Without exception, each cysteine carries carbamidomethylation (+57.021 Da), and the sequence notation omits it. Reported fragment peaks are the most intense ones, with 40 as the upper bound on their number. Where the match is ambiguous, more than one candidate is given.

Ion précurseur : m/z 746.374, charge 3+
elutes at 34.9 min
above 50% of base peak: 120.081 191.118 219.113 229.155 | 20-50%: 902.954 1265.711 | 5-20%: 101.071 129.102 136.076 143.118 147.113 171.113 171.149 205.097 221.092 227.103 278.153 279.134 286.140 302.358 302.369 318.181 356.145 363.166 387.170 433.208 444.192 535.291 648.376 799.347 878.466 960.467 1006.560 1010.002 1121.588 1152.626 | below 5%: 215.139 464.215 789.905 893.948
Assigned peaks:
- y1 +K, 147.11
- y2 +M, 278.15
- y5 +GTV, 535.29
- y6 +L, 648.38
- y8 +TE, 878.47
- y9 +K, 1006.56
- y10 +D, 1121.59
- y14++, 789.91
- y16++ +PE, 902.95
- y17++ +D, 960.47
- y18++ +V, 1010.00
- b2 +FA, 219.11
- b3 +V, 318.18
- b4 +D, 433.21
- y1-H2O, 129.10
- y16-H2O++, 893.95
- a2, 191.12
- internal-AV-CO, 143.12
- internal-AV, 171.11
- internal-TI, 215.14
- internal-PE, 227.10
- internal-AVD, 286.14
- internal-PEE, 356.15
- imm(F), 120.08
What it could be:
1. FAVDPEENTIDKTELGTVMK, probability 99%
Explained intensity: 69%
Observed mass: 2236.100 Da

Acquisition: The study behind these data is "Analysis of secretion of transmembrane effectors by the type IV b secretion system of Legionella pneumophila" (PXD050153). Sample: Legionella pneumophila. Digestion of the proteins employed trypsin. The mass spectrometer used was Q Exactive, with HCD as the fragmentation method.